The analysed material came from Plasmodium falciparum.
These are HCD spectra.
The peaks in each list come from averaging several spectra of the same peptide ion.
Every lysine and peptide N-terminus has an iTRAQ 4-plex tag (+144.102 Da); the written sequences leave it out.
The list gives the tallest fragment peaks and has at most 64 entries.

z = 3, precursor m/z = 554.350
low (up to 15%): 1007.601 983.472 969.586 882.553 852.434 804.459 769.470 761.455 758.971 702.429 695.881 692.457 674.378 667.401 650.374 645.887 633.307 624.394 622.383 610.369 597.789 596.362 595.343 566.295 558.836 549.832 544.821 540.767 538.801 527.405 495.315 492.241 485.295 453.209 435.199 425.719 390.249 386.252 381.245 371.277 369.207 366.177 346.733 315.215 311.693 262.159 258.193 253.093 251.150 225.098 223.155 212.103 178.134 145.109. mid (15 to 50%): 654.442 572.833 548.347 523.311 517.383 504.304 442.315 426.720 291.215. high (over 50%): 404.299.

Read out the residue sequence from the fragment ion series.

The 3+ precursor at m/z 554.350 corresponds to a neutral mass of 1660.028 Da.

y ladder, starting at 19.018 for water plus a proton, read from the C-terminus:
y1 291.215: +272.197 = K(+144.10)
y2 404.299: +113.084 = L/I
y3 517.383: +113.084 = L/I
y4 654.442: +137.059 = H
y5 769.470: +115.028 = D
y6 882.553: +113.083 = L/I
y7 969.586: +87.033 = S
Interval from the last y ion to the full peptide (MH+): 691.45 = a stretch that the mass alone does not identify

We read the b series from the N-terminus, starting from a proton (1.007):
b1 258.193: +257.186 = L/I with the terminal +144.10
b2 371.277: +113.084 = L/I
b3 442.315: +71.038 = A
b5 692.457: +250.142 = maybe H + L/I; order not shown
b(n) 1007.601: +315.144 = a stretch that the mass alone does not identify

So far the sequence reads LLA(250.142 Da)SLDHLLK, with masses in place of the unread parts. Read L as L or I.

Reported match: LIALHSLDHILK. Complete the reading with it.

250.142 = LH (calculated 250.143)
Calculated mass 1660.028 Da; observed 1660.028 Da.

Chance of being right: 0.99
Explained peaks: 145.109 [whole tag] | 223.155 [internal LH-CO] | 225.098 [internal HS] | 251.150 [internal LH] | 253.093 [internal DH] | 258.193 [b1] | 291.215 [y1] | 346.733 [b5++] | 366.177 [internal LDH] | 371.277 [b2] | 381.245 [b6-H2O++] | 390.249 [b6++] | 404.299 [y2] | 442.315 [b3] | 453.209 [internal HSLD] | 485.295 [y7++] | 504.304 [b8++] | 517.383 [y3] | 544.821 [y8-H2O++] | 548.347 [p-H2O+++] | 572.833 [b9++] | 610.369 [y9++] | 645.887 [y10++] | 654.442 [y4] | 692.457 [b5] | 702.429 [y11++] | 769.470 [y5] | 882.553 [y6] | 969.586 [y7] | 1007.601 [b8]